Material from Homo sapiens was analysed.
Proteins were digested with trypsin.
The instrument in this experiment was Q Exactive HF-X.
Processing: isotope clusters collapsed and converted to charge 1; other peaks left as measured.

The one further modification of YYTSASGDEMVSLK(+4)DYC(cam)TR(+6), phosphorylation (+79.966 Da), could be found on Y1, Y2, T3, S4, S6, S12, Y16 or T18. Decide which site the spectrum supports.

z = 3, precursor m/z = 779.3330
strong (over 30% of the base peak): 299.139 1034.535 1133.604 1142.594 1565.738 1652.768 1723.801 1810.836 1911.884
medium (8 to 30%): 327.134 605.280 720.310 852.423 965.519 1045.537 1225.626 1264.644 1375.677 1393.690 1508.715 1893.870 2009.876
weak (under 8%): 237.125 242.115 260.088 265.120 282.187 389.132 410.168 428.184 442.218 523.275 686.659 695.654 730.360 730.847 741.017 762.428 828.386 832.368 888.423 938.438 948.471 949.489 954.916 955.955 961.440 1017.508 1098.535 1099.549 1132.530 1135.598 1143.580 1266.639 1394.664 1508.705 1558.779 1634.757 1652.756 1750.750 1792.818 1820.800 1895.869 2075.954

The site turns out to be S12: YYTSASGDEMVS(ph)LK(+4)DYC(cam)TR(+6). A modification at S12 accounts for y4 at 605.280, y5 at 720.310 and y6 at 852.423, whereas one at Y16 does not. The observation of y13 2+ at 832.368 and y8 at 1132.530 is consistent with S12 and inconsistent with S6. S12 accounts for y4 at 605.280, y5 at 720.310 and y6 at 852.423, which T18 cannot do.

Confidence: very high, 99%
Assignments:
int. YT-CO 237.125
int. SGD 260.088
int. YT 265.120
y2 282.187
a2 299.139
b2 327.134
int. SGDE 389.132
b3-H2O 410.168
b3 428.184
y3 442.218
y4 605.280
y5 720.310
y13 2+ 832.368
y6 852.423
y7-NH3 948.471
y16 2+ 954.916
y7 965.519
y8-H3PO4 1034.535
y8 1132.530
y9-H3PO4 1133.604
y10-H3PO4 1264.644
y11-H3PO4 1393.690
y12-H3PO4 1508.715
y13-H3PO4 1565.738
y14-H3PO4 1652.768
y15-H3PO4 1723.801
y14 1750.750
y16-H3PO4 1810.836
y17-H3PO4 1911.884
y17 2009.876